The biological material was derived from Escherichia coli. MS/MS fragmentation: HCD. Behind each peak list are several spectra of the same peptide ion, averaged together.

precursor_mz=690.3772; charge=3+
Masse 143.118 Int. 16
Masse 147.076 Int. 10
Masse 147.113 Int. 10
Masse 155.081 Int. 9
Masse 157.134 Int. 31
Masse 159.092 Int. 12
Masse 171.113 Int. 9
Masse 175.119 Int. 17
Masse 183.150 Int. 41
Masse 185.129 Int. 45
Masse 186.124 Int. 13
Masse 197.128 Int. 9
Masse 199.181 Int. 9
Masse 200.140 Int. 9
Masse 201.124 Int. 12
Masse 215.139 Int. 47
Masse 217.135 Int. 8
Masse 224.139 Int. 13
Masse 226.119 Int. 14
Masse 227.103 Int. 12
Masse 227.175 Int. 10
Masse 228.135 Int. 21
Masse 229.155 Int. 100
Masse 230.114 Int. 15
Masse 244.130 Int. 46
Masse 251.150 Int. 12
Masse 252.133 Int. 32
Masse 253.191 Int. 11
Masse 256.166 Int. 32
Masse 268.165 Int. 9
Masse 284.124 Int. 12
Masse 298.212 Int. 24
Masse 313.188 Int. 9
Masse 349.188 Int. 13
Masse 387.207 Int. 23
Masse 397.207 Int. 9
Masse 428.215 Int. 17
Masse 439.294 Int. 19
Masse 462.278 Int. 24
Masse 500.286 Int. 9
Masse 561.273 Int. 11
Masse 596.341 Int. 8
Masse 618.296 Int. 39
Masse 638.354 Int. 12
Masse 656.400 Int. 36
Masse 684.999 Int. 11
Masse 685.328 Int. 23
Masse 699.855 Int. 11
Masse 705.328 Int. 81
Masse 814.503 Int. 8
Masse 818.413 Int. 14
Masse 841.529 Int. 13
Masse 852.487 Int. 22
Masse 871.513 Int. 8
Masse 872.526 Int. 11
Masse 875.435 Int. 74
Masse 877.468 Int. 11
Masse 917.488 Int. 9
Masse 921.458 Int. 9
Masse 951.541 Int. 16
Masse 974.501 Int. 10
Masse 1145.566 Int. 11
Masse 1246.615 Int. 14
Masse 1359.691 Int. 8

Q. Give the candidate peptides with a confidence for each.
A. AIAMLPILTGNVGISGGNSGAR
Match probability: 99%

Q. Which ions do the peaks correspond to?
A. a2 (157.134) | y1 (175.119) | b2 (185.129) | b3 (256.166) | b4 (387.207) | b5 (500.286) | y6 (561.273) | internal PILTGN (596.341) | y7 (618.296) | y8 (705.328) | y9 (818.413) | y10 (875.435) | y11 (974.501) | y13 (1145.566) | y14 (1246.615) | y15 (1359.691)

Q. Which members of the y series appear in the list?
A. y1, y6, y7, y8, y9, y10, y11, y13, y14 and y15.

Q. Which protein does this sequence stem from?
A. Putative dimethyl sulfoxide reductase chain YnfE (ynfE, P77374), residues 390 to 411.

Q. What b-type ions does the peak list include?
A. b2, b3, b4 and b5.